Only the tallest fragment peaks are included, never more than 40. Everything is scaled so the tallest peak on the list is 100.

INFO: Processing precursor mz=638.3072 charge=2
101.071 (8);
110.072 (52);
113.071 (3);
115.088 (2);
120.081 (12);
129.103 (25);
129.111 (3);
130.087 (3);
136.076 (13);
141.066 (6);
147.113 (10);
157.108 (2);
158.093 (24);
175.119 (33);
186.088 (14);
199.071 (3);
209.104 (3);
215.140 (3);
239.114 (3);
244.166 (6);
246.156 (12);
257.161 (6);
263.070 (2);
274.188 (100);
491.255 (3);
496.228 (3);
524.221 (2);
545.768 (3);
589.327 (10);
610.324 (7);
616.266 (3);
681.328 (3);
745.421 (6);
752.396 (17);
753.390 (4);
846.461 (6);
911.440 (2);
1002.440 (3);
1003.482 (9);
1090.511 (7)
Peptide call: NASGGHYTVDVR
Est. probability: 99%
Other candidates: none found
Elemental formula: C53H82N18O19
Calculated mass: 1274.6004 Da
Intensity explained: 68%
Bonds covered: 6 of 11
Order not shown by the fragments: N1-A2, G4-H6, T8-D10
Marked peaks:
101.071 (8) [n/a];
110.072 (52) [H immonium];
113.071 (3) [n/a];
115.088 (2) [n/a];
120.081 (12) [n/a];
129.103 (25) [n/a];
129.111 (3) [n/a];
130.087 (3) [n/a];
136.076 (13) [Y immonium];
141.066 (6) [n/a];
147.113 (10) [n/a];
157.108 (2) [y1-H2O];
158.093 (24) [a2];
175.119 (33) [y1];
186.088 (14) [b2];
199.071 (3) [n/a];
209.104 (3) [n/a];
215.140 (3) [n/a];
239.114 (3) [n/a];
244.166 (6) [n/a];
246.156 (12) [n/a];
257.161 (6) [y2-NH3];
263.070 (2) [n/a];
274.188 (100) [y2];
491.255 (3) [n/a];
496.228 (3) [a6];
524.221 (2) [b6];
545.768 (3) [y10++];
589.327 (10) [y5];
610.324 (7) [n/a];
616.266 (3) [n/a];
681.328 (3) [n/a];
745.421 (6) [n/a];
752.396 (17) [y6];
753.390 (4) [n/a];
846.461 (6) [n/a];
911.440 (2) [n/a];
1002.440 (3) [b10];
1003.482 (9) [y9];
1090.511 (7) [y10]

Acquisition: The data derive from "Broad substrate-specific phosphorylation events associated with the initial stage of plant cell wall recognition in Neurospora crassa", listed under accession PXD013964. Species of origin: Neurospora crassa. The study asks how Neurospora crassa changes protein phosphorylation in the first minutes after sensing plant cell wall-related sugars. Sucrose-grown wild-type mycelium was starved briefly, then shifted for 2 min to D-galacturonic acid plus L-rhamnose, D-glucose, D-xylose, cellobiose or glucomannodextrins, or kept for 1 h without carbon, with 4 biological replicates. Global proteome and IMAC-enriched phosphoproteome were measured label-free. Conditions of this sample: strain: FGSC 2489; genotype: wild type; medium: Vogel's salts, pre-grown on 2% sucrose; treatment: D-galacturonic acid + L-rhamnose; dose: 1 mM each; time: 2 minute. Digest: trypsin. Measurements were performed with Q Exactive as the instrument.